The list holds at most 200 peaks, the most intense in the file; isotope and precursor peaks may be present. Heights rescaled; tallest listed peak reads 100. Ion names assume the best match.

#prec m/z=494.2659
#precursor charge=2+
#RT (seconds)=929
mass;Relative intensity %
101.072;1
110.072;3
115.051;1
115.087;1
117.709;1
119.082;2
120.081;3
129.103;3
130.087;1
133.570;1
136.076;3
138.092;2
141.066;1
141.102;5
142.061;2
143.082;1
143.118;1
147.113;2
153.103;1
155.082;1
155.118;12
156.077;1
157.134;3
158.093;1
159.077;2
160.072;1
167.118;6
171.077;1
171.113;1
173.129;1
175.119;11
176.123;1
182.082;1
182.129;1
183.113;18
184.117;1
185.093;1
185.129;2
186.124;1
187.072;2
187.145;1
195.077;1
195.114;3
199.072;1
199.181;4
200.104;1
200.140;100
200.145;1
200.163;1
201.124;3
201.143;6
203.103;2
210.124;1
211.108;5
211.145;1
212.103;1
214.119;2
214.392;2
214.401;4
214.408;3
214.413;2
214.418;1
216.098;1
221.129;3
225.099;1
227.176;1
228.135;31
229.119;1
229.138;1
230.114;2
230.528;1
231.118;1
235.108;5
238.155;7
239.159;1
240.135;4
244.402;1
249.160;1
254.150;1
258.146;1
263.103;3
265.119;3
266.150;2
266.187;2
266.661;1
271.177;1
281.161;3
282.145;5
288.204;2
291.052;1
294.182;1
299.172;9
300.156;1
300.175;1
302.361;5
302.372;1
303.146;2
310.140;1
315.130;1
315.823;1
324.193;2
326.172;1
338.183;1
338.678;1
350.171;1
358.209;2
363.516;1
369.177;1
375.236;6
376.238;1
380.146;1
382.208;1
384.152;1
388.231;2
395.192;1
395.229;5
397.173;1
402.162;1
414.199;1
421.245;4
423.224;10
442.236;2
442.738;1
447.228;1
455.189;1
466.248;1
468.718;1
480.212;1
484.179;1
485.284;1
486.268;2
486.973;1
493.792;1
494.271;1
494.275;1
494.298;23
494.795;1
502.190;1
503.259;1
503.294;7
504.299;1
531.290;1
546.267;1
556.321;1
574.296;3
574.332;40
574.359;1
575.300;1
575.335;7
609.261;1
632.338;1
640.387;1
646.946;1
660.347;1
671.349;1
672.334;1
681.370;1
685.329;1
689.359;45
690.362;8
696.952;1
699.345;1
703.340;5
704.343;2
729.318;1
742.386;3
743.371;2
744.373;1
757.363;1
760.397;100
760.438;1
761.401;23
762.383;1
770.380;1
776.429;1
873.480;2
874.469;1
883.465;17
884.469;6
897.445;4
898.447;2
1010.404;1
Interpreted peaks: 175.119: y1 +R, 288.204: y2 +I, 375.236: y3 +S, 503.294: y4 +Q, 574.332: y5 +A, 689.359: y6 +D, 760.397: y7 +A, 873.480: y8 +L, 228.135: b2 +NL, 299.172: b3 +A, 414.199: b4 +D, 158.093: y1-NH3, 358.209: y3-NH3, 485.284: y4-H2O, 486.268: y4-NH3, 556.321: y5-H2O, 671.349: y6-H2O, 672.334: y6-NH3, 742.386: y7-H2O, 743.371: y7-NH3, 210.124: b2-H2O, 211.108: b2-NH3, 281.161: b3-H2O, 282.145: b3-NH3, 397.173: b4-NH3, 200.140: a2, 271.177: a3, 157.134: int(LA-CO), 159.077: int(AD-CO), 173.129: int(SI-CO), 183.113: int(SI-H2O), 185.129: int(LA), 187.072: int(AD), 200.104: int(AQ), 201.124: int(SI), 216.098: int(QS), 300.156: int(LAD), 315.130: int(DAQ), 402.162: int(DAQS), 101.072: Imm-Q, 176.123: y1 M+1, 184.117: int(SI-H2O) M+1, 229.138: b2 M+1, 300.175: b3 M+1, 376.238: y3 M+1, 504.299: y4 M+1, 575.335: y5 M+1, 690.362: y6 M+1, 744.373: y7-NH3 M+1, 761.401: y7 M+1
Interpretation: NLADAQSIR
ID confidence: very strong
Modifications: none
Molecular formula: C40H70N14O15
Theoretical neutral mass: 986.5145 Da
Backbone bonds with an ion: 8 of 8
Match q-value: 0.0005
Protein match: DotC (dotC, A0A128XJK1)
Residues: 118-126
Protein's organism: Legionella pneumophila

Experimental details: The sample analysed here came from Legionella pneumophila. Cleavage enzyme: trypsin. Peptides were fragmented with HCD and the spectra were recorded on Q Exactive.